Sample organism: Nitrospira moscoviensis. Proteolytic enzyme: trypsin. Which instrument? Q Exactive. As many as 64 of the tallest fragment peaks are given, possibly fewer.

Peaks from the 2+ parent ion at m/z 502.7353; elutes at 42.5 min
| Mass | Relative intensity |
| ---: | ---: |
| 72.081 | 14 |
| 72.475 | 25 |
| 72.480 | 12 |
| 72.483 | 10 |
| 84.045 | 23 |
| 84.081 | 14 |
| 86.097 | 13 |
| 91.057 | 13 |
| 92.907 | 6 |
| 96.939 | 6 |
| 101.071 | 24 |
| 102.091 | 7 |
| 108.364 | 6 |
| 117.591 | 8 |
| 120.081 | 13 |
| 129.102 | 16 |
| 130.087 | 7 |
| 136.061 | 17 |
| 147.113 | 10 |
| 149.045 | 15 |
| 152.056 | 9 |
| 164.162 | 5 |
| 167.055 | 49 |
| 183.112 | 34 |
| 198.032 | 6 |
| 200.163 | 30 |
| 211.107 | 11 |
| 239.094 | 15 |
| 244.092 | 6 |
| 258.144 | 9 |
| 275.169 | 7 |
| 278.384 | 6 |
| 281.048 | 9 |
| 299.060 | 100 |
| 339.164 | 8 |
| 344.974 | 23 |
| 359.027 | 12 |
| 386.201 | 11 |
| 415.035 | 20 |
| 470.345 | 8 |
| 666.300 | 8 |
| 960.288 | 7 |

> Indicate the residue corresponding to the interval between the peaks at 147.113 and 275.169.
Here the gap is 128.056, a match for glutamine (Q) with its residue mass of 128.059.

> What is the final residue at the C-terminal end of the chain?
Lysine, symbol K.

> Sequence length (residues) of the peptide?
8 residues in total.

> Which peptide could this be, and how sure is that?
(pyro)-QVQDFEQK
Assignment confidence: 0.98
Also possible: none close

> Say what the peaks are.
immonium V	72.08
a(1)	84.05
immonium K-NH3	84.08
immonium Q	101.07
immonium F	120.08
y(1)-H2O	129.10
y(1)-NH3	130.09
y(1)	147.11
a(2)	183.11
b(2)	211.11
y(2)-NH3	258.14
y(2)	275.17
b(3)	339.16
y(3)-H2O	386.20
y(5)	666.30

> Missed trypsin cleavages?
None were missed.

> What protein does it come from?
Putative Type IV pilus biogenesis protein PilN (NITMOv2_1243, A0A0K2G9M4), residues 73 to 80.